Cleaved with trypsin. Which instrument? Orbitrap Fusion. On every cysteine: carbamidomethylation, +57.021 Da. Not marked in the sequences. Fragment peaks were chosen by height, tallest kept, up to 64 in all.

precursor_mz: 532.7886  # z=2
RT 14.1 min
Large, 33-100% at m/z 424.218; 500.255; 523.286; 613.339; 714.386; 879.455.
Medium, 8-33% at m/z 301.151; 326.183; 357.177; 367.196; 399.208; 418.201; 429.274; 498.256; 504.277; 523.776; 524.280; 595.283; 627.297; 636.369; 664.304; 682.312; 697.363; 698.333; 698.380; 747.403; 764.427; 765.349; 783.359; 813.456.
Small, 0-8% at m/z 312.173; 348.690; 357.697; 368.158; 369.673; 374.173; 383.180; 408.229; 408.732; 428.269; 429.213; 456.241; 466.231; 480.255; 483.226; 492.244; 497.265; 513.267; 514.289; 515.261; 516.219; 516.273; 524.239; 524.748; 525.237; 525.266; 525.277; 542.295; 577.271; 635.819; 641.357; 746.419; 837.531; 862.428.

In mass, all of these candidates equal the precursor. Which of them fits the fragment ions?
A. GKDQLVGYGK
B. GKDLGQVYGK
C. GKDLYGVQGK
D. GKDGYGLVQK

The answer is GKDQLVGYGK, option A. A count of matched b and y ions gives 12 for A, 7 for B, 6 for C and 4 for D.

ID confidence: confident, 99%
Fragment annotation: {"b(3)": 301.151, "internal-DQL": 357.177, "y(3)": 367.196, "y(4)": 424.218, "b(4)": 429.213, "internal-DQLV": 456.241, "y(9) 2+": 504.277, "y(5)": 523.286, "prec-NH3 2+": 524.280, "b(5)-NH3": 525.266, "b(5)": 542.295, "y(6)": 636.369, "b(6)": 641.357, "b(7)": 698.380, "y(7)-NH3": 747.403, "y(7)": 764.427, "y(8)-NH3": 862.428, "y(8)": 879.455}